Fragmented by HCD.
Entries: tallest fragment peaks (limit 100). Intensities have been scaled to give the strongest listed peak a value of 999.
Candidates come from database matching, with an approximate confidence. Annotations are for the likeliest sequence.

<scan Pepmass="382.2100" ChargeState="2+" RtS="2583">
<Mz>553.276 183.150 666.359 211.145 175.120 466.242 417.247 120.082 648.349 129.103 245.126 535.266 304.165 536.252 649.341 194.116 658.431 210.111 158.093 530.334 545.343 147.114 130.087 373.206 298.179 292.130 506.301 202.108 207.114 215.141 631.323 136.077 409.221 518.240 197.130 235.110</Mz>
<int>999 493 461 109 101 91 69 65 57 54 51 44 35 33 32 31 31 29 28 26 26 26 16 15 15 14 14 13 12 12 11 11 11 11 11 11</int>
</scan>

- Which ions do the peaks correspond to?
    120.082 F immonium
  158.093 y1-17
  175.120 y1
  183.150 a2
  207.114 int FS-28
  211.145 b2
  235.110 int FS
  245.126 y2-17
  292.130 int SGF
  298.179 b3
  373.206 precursor-18^2
  409.221 y3
  466.242 y4
  535.266 y5-18
  536.252 y5-17
  553.276 y5
  648.349 y6-18
  666.359 y6

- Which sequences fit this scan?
  PLSGFSR
Chance of being right: 99%

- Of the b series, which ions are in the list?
  b2 and b3.

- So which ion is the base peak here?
  Ion: y5. m/z: 553.276. Corresponds to the last 5 residues (SGFSR), charge 1+.

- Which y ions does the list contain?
  y1, y3, y4, y5 and y6.

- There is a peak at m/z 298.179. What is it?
  That peak, m/z 298.179, is b3: the first 3 residues (PLS), charge 1+.